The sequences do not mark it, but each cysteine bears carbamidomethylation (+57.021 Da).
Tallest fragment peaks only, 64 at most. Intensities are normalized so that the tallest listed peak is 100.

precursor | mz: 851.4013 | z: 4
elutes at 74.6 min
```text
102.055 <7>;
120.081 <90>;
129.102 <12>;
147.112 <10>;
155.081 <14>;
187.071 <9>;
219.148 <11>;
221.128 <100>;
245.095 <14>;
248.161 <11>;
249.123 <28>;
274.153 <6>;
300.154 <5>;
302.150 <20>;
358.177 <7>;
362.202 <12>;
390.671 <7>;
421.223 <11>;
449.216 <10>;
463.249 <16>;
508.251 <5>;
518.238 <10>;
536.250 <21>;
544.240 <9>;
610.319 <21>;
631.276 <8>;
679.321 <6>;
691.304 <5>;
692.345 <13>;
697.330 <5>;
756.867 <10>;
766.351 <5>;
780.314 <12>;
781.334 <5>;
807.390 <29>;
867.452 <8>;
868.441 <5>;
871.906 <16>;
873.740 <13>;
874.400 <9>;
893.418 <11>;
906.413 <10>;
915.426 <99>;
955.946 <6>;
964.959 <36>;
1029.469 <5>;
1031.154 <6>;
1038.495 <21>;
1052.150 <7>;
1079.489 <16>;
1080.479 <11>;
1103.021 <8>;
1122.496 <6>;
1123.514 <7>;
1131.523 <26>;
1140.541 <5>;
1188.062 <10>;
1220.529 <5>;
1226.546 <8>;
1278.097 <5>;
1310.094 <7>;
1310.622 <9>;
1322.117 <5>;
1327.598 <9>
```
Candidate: TFPGFFSPM(ox)LGEFVSETESRGSESGIFTNTK (99%)
Monoisotopic mass: 3401.5762 Da
Explained intensity: 82%
Backbone bonds with an ion: 20 of 30
Source protein: Fibrinogen alpha chain (FGA, P02671)
Residues the ladder does not order: T1-F2, P3-F6, P8-M9, S19-R20, G21-E23, S24-I26
Peak identities: a2 = 221.128 | y17^2 = 915.426 | immonium F = 120.081 | y18^2 = 964.959 | y15^2 = 807.390 | b2 = 249.123 | y21^2 = 1131.523 | y19^2 = 1038.495 | y5 = 610.319 | int(PGFFS) = 536.250 | int(FPG) = 302.150 | y4 = 463.249 | y16^2 = 871.906 | int(PM(ox)) = 245.095 | int(PG) = 155.081 | y24^3 = 873.740 | y13^2 = 692.345 | y1-H2O = 129.102 | y3 = 362.202 | y2 = 248.161 | y17-H2O^2 = 906.413 | y14^2 = 756.867 | y1 = 147.112 | int(FPGF) = 449.216 | y22^2 = 1188.062 | int(PM(ox)LGE) = 544.240 | int(GE) = 187.071 | b12 = 1327.598 | y20^2 = 1103.021 | y8 = 867.452 | b10-H2O = 1123.514 | y24^2 = 1310.094 | y29^3 = 1052.150 | int(PM(ox)L) = 358.177 | immonium E = 102.055 | y18-H2O^2 = 955.946 | b6-H2O = 679.321 | y11 = 1140.541 | int(PM(ox)LGEF) = 691.304 | int(LGE) = 300.154 | b7-H2O = 766.351 | b6 = 697.330

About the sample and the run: This one is from Homo sapiens. Experimental condition: material: ejaculated spermatozoa. The enzyme used for digestion was trypsin. The technique used to fragment the peptides was HCD.